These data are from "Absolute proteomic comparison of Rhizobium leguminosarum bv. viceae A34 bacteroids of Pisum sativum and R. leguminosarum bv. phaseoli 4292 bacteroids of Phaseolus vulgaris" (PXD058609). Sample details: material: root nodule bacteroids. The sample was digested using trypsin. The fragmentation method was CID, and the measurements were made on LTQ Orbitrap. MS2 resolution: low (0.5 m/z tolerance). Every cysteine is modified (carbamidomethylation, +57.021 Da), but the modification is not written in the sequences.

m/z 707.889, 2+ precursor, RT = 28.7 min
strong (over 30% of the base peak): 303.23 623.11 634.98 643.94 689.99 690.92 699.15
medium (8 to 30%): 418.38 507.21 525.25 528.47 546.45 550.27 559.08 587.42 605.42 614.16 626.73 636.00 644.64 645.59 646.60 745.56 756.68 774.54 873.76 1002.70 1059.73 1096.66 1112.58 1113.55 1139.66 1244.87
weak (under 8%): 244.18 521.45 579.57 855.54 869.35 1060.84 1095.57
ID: AVANGEVEVKDRK (confidence 99%)
Share of listed intensity explained: 61% | Backbone bonds with an ion: 11 of 12 | Taxon: Rhizobium leguminosarum | Measured neutral mass: 1413.763 Da
Assignments:
p-H2O²⁺: 699.15
y11²⁺: 623.11
b12²⁺: 634.98
y2: 303.23
y7: 873.76
y11: 1244.87
y5: 645.59
y6: 774.54
y10²⁺: 587.42
b11: 1112.58
b11 iso1: 1113.55
y4: 546.45
y11-H2O²⁺: 614.16
y3: 418.38
y9: 1059.73
y8: 1002.70
b6-NH3: 525.25
y4-H2O: 528.47
y7-H2O: 855.54
y9 iso1: 1060.84
b11-NH3: 1095.57
b9: 869.35
y9-H2O²⁺: 521.45